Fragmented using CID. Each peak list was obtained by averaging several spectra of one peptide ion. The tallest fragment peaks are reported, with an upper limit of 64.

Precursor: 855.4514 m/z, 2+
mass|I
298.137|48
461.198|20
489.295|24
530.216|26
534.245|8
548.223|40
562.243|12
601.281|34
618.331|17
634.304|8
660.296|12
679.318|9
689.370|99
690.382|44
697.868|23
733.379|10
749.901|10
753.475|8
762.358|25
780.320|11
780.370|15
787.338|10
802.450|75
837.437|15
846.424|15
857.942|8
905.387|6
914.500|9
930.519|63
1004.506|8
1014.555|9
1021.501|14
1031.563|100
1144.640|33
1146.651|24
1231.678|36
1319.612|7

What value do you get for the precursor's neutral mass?
The m/z less the proton mass (1.00728), all multiplied by 2, is 1708.888 Da.

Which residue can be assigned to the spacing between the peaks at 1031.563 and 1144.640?
The two peaks differ by 113.077; this matches leucine or isoleucine (L/I), residue mass 113.084.

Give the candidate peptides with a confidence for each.
* EVSYSLTQLAETQLK (prob. 99%)

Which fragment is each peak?
- 489.295: y4
- 618.331: y5
- 689.370: y6
- 802.450: y7
- 930.519: y8
- 1031.563: y9
- 1144.640: y10
- 1231.678: y11
- 697.868: y12++
- 679.318: b6
- 780.370: b7
- 1021.501: b9
- 298.137: b3-H2O
- 461.198: b4-H2O
- 548.223: b5-H2O
- 762.358: b7-H2O
- 846.424: precursor-H2O++
- 690.382: y6 isotope

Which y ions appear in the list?
y4, y5, y6, y7, y8, y9, y10, y11 and y12.